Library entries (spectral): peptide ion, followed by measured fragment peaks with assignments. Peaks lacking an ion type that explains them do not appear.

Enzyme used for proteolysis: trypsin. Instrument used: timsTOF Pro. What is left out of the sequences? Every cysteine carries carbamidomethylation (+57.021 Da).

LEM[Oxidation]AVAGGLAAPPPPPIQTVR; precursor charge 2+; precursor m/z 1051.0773
461.203 ... 5.6 [b4]; 532.281 ... 2.6 [a5]; 560.271 ... 10.1 [b5]; 631.311 ... 4.8 [b6]
688.331 ... 3.2 [b7]; 745.358 ... 7.3 [b8]; 810.485 ... 3.3 [y7]; 830.441 ... 3.3 [a9]
858.434 ... 9.5 [b9]; 901.477 ... 4.0 [a10]; 907.531 ... 2.5 [y8]; 929.471 ... 19.5 [b10]
982.490 ... 4.3 [b11-H2O]; 1000.512 ... 70.4 [b11]; 1004.583 ... 9.0 [y9]; 1097.563 ... 3.0 [b12]
1101.638 ... 100.0 [y10]; 1172.673 ... 6.1 [y11]; 1173.677 ... 8.1 [y11 isotope]; 1243.718 ... 8.0 [y12]
ID confidence: near certain, 99%

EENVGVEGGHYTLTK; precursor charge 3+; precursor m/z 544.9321
231.094 ... 43.9 [a2]; 241.079 ... 56.5 [b2-H2O]; 248.158 ... 29.0 [y2]; 259.088 ... 47.5 [b2]
355.118 ... 45.9 [b3-H2O]; 373.204 ... 29.4 [y6-NH3^2]; 462.295 ... 57.3 [y4]; 494.250 ... 45.9 [y9-H2O^2]
504.712 ... 25.1 [b10^2]; 572.293 ... 23.9 [y11-H2O^2]; 581.295 ... 29.0 [y11^2]; 625.350 ... 58.1 [y5]
762.420 ... 24.3 [y6]; 819.438 ... 59.2 [y7]; 876.460 ... 27.8 [y8]; 1005.494 ... 100.0 [y9]
ID confidence: near certain, 99%

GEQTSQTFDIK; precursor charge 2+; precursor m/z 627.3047
260.198 ... 9.3 [y2]; 317.143 ... 11.1 [int QTS]; 375.219 ... 24.0 [y3]; 522.289 ... 32.6 [y4]
525.274 ... 11.1 [y9-H2O^2]; 623.336 ... 69.4 [y5]; 734.373 ... 30.5 [y6-NH3]; 751.399 ... 40.6 [y6]
821.399 ... 10.3 [y7-NH3]; 838.428 ... 100.0 [y7]; 921.466 ... 11.8 [y8-H2O]; 939.477 ... 88.4 [y8]
976.415 ... 14.1 [b9-H2O]; 1049.514 ... 19.0 [y9-H2O]; 1067.528 ... 23.2 [y9]
ID confidence: near certain, 99%